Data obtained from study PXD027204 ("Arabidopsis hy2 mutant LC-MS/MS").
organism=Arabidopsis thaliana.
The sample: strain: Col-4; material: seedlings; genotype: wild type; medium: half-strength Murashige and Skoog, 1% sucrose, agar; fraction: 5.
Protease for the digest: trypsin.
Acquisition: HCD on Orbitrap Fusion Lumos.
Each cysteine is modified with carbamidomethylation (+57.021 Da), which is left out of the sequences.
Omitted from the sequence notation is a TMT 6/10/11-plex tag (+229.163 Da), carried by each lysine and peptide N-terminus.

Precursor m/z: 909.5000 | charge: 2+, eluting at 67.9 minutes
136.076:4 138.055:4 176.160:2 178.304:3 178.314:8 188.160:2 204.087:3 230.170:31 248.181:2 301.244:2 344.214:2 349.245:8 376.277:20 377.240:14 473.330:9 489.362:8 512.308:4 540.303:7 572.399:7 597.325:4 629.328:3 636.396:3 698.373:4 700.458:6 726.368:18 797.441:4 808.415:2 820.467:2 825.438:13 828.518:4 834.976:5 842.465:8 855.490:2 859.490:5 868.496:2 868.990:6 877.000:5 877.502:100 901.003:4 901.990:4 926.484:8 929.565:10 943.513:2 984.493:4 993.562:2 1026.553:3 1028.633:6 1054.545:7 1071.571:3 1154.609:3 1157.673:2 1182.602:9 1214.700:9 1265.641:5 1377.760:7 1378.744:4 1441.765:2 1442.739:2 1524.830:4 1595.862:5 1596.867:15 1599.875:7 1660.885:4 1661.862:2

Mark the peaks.
ion	m/z
precursor-CH4SO++	877.502
whole tag	230.170
y1	376.277
b4	726.368
b1	377.240
b5	825.438
y6-CH4SO	929.565
b8	1182.602
y9-CH4SO	1214.700
b6	926.484
y2	489.362
a1	349.245
y3-CH4SO	572.399
y10-CH4SO	1377.760
b2	540.303
b7	1054.545
y7-CH4SO	1028.633
y4-CH4SO	700.458
b9-CH4SO	1265.641
a2	512.308
a4	698.373
b3	597.325
a5	797.441
Imm-Y	136.076
y5-CH4SO	828.518
a8	1154.609
y3	636.396
a7	1026.553
y6	993.562
y8-CH4SO	1157.673
y10	1441.765

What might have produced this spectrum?
FYGEVTQQM[+15.9949]LK [confident]

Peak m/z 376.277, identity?
The ion y1 gives the peak at m/z 376.277; it corresponds to the last residue (K), charge 1+.